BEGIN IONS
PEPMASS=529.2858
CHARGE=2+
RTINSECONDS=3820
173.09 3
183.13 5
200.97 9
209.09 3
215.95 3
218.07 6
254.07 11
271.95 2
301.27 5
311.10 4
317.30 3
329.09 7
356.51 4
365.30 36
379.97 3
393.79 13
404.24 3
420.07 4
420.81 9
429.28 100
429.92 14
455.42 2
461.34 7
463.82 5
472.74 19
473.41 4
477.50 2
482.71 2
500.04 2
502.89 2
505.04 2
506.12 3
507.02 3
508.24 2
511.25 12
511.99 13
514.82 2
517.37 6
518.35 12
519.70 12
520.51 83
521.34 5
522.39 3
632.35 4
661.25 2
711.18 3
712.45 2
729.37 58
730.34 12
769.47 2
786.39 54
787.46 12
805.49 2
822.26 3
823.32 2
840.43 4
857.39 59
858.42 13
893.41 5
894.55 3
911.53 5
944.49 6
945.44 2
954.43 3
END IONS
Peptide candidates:
1. LSAGPNGGSVAK (confidence 99%)
Modified residues: none | Calculated mass: 1056.5564 Da | Mass error: +0.6 ppm | Bonds covered: 11 of 11 | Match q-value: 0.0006 | Residues the ladder does not order: none
Fragment assignments: 173.09 a2+; 183.13 b2-H2O+; 200.97 b2+; 218.07 y2+; 254.07 b3-H2O+; 301.27 a4+; 311.10 b4-H2O+; 317.30 y3+; 329.09 b4+; 365.30 y8++; 393.79 y9++; 404.24 y4+; 429.28 y10++; 461.34 y5+; 472.74 y11++; 518.35 y6+; 520.51 precursor-H2O++; 632.35 y7+; 729.37 y8+; 730.34 y8+ 13C; 786.39 y9+; 787.46 y9+ 13C; 857.39 y10+; 858.42 y10+ 13C; 893.41 b11-H2O+; 911.53 b11+; 944.49 y11+; 945.44 y11+ 13C

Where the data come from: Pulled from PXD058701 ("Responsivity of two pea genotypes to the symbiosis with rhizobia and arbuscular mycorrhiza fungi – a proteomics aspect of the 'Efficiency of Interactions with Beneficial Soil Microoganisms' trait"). organism=Lathyrus oleraceus. Sample details: strain: k-3358 (low responsive); material: root; treatment: Rhizobium leguminosarum bv. viciae RCAM 1026 + arbuscular mycorrhizal fungi; time: 4 weeks growth; medium: non-sterile soil. Proteins were digested with trypsin. Acquisition details: instrument LTQ Orbitrap, fragmentation CID. Fragment m/z values are accurate only to about 0.5.